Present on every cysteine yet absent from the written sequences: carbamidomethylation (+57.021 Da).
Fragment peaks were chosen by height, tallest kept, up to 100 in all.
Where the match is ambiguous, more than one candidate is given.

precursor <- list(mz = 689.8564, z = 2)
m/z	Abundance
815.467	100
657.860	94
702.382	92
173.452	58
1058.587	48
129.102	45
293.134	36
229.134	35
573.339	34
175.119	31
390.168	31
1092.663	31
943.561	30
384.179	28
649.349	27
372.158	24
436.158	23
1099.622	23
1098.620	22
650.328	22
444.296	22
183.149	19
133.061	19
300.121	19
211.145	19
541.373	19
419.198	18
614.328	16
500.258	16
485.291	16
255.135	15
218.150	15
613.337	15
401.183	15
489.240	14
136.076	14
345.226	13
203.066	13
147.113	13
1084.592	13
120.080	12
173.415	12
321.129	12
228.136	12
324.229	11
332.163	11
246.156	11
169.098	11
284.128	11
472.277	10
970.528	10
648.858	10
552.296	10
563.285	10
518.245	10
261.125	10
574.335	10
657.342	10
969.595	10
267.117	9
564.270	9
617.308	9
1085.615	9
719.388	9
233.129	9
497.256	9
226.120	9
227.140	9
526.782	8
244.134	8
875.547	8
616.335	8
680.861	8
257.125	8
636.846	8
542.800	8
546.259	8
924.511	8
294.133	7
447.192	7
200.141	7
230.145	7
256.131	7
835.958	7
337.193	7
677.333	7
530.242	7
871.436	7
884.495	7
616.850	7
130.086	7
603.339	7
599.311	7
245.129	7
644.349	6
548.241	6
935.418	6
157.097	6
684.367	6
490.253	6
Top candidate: (+42.01)-MFDKLEEVVAR, secure
Calculated mass: 1377.6962 Da
Precursor mass error: +1.5 ppm
Backbone bonds with an ion: 10 of 10
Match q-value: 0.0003
Protein: Peptide chain release factor 1 (prfA, Q8R5W0)
Position in protein: 9-19
Species: Fusobacterium nucleatum
Residues the ladder does not order: none
Assignments:
imm. F	120.080
y1	175.119
y2-NH3	229.134
y2	246.156
a2	293.134
b2	321.129
y3	345.226
b3	436.158
y4	444.296
y8++	472.277
y5	573.339
y10++	603.339
b5	677.333
precursor-H2O++	680.861
y6-H2O	684.367
y6	702.382
y7	815.467
b7	935.418
y8	943.561
y9	1058.587

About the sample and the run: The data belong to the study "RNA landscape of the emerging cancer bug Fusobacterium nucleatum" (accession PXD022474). Taxonomy: Fusobacterium nucleatum subsp. nucleatum ATCC 23726. The sample: strain: ATCC 23726. Protease for the digest: trypsin. Acquisition details: instrument Orbitrap Fusion, fragmentation HCD.